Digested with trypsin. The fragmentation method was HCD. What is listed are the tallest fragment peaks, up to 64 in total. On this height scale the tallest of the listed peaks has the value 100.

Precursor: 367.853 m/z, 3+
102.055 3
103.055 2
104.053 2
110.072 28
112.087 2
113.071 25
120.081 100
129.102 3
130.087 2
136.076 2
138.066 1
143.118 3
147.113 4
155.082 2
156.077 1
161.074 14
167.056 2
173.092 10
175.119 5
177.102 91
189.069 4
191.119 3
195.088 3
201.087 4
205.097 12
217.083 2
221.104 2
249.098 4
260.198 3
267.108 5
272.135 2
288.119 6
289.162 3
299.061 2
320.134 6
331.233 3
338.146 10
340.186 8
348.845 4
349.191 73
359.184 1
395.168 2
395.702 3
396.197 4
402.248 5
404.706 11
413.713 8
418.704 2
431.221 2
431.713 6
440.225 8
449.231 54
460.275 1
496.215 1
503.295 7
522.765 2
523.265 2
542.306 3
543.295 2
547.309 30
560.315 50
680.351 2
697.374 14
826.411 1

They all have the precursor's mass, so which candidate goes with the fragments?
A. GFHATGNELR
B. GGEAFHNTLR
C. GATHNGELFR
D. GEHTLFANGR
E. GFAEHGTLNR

Answer: E

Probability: 99%
Assignments: E immonium 102.06; H immonium 110.07; R-NH3 immonium 112.09; F immonium 120.08; internal AE-CO 173.09; y1 175.12; a2 177.10; internal HG 195.09; internal AE 201.09; b2 205.10; internal EH-H2O 249.10; internal EH 267.11; y2-NH3 272.14; y2 289.16; internal AEH-H2O 320.13; internal AEH 338.15; y6-H2O(2+) 340.19; y9(3+) 348.85; y6(2+) 349.19; internal AEHG 395.17; y3 402.25; y7-H2O(2+) 404.71; y7(2+) 413.71; y8-H2O(2+) 440.23; y8(2+) 449.23; y4 503.30; y9(2+) 522.77; y9(2+)+i 523.27; y5-H2O 542.31; y5 560.32; y6-NH3 680.35; y6 697.37; y7 826.41